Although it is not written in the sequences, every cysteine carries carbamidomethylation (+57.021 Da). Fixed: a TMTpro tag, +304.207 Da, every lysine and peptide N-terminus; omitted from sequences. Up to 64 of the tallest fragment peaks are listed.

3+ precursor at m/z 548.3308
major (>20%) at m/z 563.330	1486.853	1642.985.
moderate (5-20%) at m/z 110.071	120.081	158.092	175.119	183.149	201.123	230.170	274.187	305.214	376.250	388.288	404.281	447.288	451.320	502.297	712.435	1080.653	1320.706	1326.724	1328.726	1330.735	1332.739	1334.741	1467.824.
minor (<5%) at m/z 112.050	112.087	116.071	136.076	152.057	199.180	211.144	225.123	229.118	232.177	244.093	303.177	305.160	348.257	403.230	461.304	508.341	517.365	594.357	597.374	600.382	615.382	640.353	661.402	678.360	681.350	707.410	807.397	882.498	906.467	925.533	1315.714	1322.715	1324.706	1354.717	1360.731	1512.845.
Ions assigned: {"Imm-R-NH3": 112.087, "Imm-F": 120.081, "y1-NH3": 158.092, "y1": 175.119, "y2-NH3": 305.160, "whole tag": 305.214, "y4": 563.330, "b5++": 597.374, "b6++": 661.402, "y5": 678.360, "y6": 807.397, "y7": 906.467, "b4": 1080.653, "precursor": 1642.985}
Sequence: KVEDLQFR (prob. 99%)
Mods: only the fixed ones | Calculated mass: 1641.9699 Da | Intensity explained: 30% | Bonds covered: 7 of 7 | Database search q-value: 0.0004 | Residues whose order the peaks leave open: none

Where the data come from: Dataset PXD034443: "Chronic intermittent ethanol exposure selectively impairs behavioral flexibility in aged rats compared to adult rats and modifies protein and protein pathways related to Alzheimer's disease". organism=Rattus norvegicus. Proteins were subjected to digestion with trypsin. The instrument was Q Exactive HF.